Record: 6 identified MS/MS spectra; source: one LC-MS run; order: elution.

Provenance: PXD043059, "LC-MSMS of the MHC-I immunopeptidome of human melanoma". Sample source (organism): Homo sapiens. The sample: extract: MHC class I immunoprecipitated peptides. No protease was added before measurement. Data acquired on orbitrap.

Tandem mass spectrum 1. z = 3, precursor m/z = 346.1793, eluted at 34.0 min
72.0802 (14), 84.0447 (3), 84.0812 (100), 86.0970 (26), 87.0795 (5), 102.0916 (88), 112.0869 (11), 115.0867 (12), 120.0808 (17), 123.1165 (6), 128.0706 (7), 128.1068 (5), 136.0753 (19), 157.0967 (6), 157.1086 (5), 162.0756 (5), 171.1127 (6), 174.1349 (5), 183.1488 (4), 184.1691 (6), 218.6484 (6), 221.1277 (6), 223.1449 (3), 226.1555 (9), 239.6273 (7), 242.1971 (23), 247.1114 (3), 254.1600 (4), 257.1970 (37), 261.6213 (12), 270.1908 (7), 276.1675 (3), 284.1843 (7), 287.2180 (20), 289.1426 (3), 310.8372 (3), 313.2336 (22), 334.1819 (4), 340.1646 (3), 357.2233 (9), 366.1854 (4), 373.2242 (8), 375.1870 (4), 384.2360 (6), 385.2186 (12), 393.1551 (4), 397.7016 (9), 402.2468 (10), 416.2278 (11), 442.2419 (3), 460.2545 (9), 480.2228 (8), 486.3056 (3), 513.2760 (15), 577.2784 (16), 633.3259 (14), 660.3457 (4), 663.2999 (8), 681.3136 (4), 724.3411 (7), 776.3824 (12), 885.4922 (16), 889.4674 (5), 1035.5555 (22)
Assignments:
y2 +RT: 276.1675
y4 +GM(ox): 480.2228
y5 +P: 577.2784
y5++: 289.1426
y6 +F: 724.3411
b3++ +SPK: 157.0967
b4 +F: 460.2545
y4-CH4SO: 416.2278
y5-CH4SO: 513.2760
y6-CH4SO: 660.3457
y8-CH4SO: 885.4922
b4-H2O: 442.2419
imm. K-NH3: 84.0812
imm. R-NH3: 112.0869
imm. F: 120.0808
ID: SPKFPGM(ox)RT (prob. 90%)
Error: -1.0 ppm; Explained intensity: 30%

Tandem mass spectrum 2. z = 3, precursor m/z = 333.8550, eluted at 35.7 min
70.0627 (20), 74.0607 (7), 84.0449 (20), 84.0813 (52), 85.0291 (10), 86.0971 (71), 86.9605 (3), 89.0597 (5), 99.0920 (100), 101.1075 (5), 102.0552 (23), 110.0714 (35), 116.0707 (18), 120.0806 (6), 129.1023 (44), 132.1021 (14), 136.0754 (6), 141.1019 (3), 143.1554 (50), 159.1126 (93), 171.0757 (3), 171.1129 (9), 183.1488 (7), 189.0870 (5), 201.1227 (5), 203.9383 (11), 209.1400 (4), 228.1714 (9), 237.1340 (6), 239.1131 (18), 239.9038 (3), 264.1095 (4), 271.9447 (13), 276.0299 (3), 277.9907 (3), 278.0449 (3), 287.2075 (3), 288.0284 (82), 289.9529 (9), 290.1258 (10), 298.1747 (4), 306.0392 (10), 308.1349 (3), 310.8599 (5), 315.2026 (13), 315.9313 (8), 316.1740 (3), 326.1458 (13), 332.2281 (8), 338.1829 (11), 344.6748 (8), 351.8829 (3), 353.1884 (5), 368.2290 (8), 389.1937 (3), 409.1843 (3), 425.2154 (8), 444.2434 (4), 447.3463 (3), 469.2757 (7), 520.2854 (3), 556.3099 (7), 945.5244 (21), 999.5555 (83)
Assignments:
y1 +L: 132.1021
y3 +HV: 368.2290
y4 +T: 469.2757
y5 +S: 556.3099
b2 +KV: 228.1714
b3 +S: 315.2026
b4 +E: 444.2434
b3-NH3: 298.1747
a1: 101.1075
a3: 287.2075
imm. T: 74.0607
imm. E-H2O: 84.0449
imm. K-NH3: 84.0813
imm. L/I: 86.0971
imm. E: 102.0552
imm. H: 110.0714
ID: KVSESTHVL (prob. 99%)
Error: +3.5 ppm; Explained intensity: 27%

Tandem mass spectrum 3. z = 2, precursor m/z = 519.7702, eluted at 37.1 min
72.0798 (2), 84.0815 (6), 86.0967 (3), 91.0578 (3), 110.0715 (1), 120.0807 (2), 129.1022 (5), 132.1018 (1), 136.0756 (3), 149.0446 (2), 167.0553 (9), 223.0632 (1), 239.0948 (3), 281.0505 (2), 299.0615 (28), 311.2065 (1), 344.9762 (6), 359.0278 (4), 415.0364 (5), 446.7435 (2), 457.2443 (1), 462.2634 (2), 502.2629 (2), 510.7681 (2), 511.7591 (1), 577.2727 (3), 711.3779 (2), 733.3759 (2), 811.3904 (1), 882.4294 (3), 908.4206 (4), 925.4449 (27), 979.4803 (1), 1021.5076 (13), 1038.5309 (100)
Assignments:
y1 +L: 132.1018
y4 +RSS: 462.2634
y7 +FSD: 811.3904
y8 +A: 882.4294
b5: 577.2727
b6 +R: 733.3759
precursor-H2O++: 510.7681
precursor: 1038.5309
imm. L/I: 86.0967
imm. F: 120.0807
ID: RAFSDRSSL (prob. 90%)
Error: +0.4 ppm; Explained intensity: 46%

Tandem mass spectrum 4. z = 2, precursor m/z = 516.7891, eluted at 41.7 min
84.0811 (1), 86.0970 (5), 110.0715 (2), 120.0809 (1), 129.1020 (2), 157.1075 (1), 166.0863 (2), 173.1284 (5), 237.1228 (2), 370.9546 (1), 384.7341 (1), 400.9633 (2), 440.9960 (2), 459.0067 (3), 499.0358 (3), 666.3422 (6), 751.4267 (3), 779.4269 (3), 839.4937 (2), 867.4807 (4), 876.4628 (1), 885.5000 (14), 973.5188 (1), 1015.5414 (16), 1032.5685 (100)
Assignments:
y1 +F: 166.0863
y2 +A: 237.1228
y8: 876.4628
b8: 867.4807
b6-NH3: 666.3422
b7-NH3: 779.4269
a8: 839.4937
precursor: 1032.5685
imm. L/I: 86.0970
imm. F: 120.0809
ID: RQGRGQIAF (prob. 90%)
Error: +1.1 ppm; Explained intensity: 69%

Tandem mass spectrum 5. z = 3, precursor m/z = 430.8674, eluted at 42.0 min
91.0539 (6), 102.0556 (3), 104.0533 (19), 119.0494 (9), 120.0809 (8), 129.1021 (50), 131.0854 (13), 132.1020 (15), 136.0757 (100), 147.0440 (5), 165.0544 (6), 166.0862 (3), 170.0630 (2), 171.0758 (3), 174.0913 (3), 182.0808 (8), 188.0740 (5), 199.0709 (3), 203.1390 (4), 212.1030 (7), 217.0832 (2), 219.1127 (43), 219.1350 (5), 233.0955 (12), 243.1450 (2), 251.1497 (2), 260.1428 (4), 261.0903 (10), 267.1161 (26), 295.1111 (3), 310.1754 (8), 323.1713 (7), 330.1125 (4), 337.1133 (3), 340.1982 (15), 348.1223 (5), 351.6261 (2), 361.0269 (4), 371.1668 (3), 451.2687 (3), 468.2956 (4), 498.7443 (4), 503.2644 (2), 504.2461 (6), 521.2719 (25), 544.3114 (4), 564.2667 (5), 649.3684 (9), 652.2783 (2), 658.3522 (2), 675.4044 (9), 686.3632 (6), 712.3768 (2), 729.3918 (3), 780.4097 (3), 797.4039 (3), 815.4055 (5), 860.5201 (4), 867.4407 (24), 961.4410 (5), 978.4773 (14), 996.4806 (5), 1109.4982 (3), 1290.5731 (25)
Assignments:
y1 +Y: 182.0808
y2 +K: 310.1754
y4 +PN: 521.2719
y5 +K: 649.3684
y6 +M: 780.4097
y7 +S: 867.4407
y8 +E: 996.4806
y8++: 498.7443
y9++ +M: 564.2667
b2 +YM: 295.1111
b9: 1109.4982
y4-H2O: 503.2644
y4-NH3: 504.2461
y8-H2O: 978.4773
a2: 267.1161
internal ES-H2O: 199.0709
internal PN: 212.1030
internal ES: 217.0832
internal ME-CO: 233.0955
internal NK: 243.1450
internal MK: 260.1428
internal ME: 261.0903
internal MES-H2O: 330.1125
internal KPN: 340.1982
internal MES: 348.1223
internal KPNK: 468.2956
imm. E: 102.0556
imm. M: 104.0533
imm. Y: 136.0757
ID: YMESMKPNKY (prob. 99%)
Error: +1.5 ppm; Explained intensity: 55%

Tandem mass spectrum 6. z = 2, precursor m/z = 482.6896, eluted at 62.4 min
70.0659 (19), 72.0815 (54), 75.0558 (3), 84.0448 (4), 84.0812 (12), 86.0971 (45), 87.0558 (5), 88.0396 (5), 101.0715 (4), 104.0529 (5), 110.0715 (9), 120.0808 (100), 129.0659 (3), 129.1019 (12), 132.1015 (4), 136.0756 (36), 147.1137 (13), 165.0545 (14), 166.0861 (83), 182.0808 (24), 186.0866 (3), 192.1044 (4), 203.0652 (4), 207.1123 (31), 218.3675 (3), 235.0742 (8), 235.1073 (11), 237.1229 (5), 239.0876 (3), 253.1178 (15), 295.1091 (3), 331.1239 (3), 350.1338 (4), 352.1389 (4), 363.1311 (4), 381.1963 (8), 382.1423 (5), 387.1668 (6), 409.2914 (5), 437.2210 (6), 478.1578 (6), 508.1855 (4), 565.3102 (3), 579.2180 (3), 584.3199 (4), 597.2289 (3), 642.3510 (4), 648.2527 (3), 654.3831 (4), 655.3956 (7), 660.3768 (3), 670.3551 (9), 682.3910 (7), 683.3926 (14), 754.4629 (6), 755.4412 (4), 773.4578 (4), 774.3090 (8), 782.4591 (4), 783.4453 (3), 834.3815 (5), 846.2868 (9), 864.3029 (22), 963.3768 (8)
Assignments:
y1 +F: 166.0861
y2 +S: 253.1178
b2 +SF: 235.1073
b3 +M(ox): 382.1423
b6 +SGA: 597.2289
y3-H2O: 350.1338
b5-H2O: 508.1855
b6-H2O: 579.2180
a2: 207.1123
internal SGAD: 331.1239
internal M(ox)SGA: 363.1311
imm. D: 88.0396
imm. M: 104.0529
imm. F: 120.0808
ID: SFM(ox)SGADSF (prob. 99%)
Error: +0.3 ppm; Explained intensity: 37%